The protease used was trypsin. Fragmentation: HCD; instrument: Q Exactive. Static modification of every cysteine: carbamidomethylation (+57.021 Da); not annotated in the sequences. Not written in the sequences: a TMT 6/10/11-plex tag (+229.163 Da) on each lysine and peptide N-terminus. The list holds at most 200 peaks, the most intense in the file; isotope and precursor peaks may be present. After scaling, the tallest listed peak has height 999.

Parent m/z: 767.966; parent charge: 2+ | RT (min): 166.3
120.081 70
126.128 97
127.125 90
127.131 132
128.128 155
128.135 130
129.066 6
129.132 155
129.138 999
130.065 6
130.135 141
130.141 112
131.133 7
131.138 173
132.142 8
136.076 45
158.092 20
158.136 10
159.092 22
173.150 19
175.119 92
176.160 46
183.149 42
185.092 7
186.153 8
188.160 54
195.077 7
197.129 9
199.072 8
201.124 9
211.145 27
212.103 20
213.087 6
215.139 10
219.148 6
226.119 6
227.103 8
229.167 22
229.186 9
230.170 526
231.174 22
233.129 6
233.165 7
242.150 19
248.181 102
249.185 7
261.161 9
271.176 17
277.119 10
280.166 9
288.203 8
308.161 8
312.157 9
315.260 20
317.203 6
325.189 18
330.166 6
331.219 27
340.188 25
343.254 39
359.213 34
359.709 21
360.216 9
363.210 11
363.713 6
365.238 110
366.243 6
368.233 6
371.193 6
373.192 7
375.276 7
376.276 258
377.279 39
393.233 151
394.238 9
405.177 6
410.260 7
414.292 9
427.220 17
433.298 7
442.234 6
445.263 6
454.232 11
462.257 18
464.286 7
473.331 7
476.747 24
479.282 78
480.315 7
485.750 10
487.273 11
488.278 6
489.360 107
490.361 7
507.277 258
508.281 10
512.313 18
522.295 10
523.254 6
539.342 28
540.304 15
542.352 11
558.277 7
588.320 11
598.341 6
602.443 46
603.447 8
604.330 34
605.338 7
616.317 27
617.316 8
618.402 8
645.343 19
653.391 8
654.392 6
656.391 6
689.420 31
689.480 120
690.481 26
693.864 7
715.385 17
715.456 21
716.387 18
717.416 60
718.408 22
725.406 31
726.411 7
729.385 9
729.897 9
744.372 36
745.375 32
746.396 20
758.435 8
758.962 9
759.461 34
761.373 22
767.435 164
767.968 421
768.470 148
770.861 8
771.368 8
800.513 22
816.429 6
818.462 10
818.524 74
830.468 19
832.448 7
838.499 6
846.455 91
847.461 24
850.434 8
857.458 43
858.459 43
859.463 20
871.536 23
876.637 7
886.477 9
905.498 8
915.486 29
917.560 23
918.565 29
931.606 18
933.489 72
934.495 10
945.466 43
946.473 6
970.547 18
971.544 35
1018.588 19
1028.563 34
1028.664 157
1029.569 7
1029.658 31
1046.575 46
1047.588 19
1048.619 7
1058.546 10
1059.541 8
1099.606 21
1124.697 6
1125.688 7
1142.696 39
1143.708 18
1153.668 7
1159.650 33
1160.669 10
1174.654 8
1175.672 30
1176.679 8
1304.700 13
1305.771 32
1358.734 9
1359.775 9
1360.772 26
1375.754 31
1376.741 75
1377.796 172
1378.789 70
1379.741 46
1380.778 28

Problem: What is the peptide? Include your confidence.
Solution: {"YNPLESLIK": 0.99}

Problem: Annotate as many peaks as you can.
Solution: 376.276 (y1); 489.360 (y2); 602.443 (y3); 689.480 (y4); 818.524 (y5); 931.606 (y6); 1028.664 (y7); 1142.696 (y8); 393.233 (b1); 507.277 (b2); 604.330 (b3); 717.416 (b4); 846.455 (b5); 933.489 (b6); 1046.575 (b7); 1159.650 (b8); 800.513 (y5-18); 1124.697 (y8-18); 1125.688 (y8-17); 915.486 (b6-18); 1028.563 (b7-18); 365.238 (a1); 479.282 (a2); 689.420 (a4); 818.462 (a5); 905.498 (a6); 758.962 (parent-18^2+); 759.461 (parent-17^2+); 767.968 (parent^2+); 183.149 (internal PL-28); 201.124 (internal SL); 211.145 (internal PL); 212.103 (internal NP); 312.157 (internal LES-18); 325.189 (internal NPL); 330.166 (internal LES); 340.188 (internal PLE); 427.220 (internal PLES); 454.232 (internal NPLE); 540.304 (internal PLESL); 653.391 (internal PLESLI); 136.076 (imm Y); 230.170 (tag ion); 126.128 (reporter ion); 127.125 (reporter ion); 127.131 (reporter ion); 128.128 (reporter ion); 128.135 (reporter ion); 129.132 (reporter ion); 129.138 (reporter ion); 130.135 (reporter ion); 130.141 (reporter ion); 131.133 (reporter ion); 131.138 (reporter ion); 132.142 (reporter ion M+1); 231.174 (tag ion M+1); 366.243 (a1 M+1); 377.279 (y1 M+1); 394.238 (b1 M+1); 490.361 (y2 M+1); 508.281 (b2 M+1); 603.447 (y3 M+1); 605.338 (b3 M+1); 654.392 (internal PLESLI M+1); 690.481 (y4 M+1); 768.470 (parent^2+ M+1); 847.461 (b5 M+1); 934.495 (b6 M+1); 1029.569 (b7-18 M+1); 1029.658 (y7 M+1); 1143.708 (y8 M+1)

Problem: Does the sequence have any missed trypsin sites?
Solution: No, none.

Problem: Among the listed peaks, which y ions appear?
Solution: y1, y2, y3, y4, y5, y6, y7 and y8.

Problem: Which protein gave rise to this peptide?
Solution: Gastrokine-2 (GKN2, Q86XP6), residues 120 to 128.

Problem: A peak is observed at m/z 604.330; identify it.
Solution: mz=604.330; ion=b3; description=the first 3 residues (YNP), charge 1+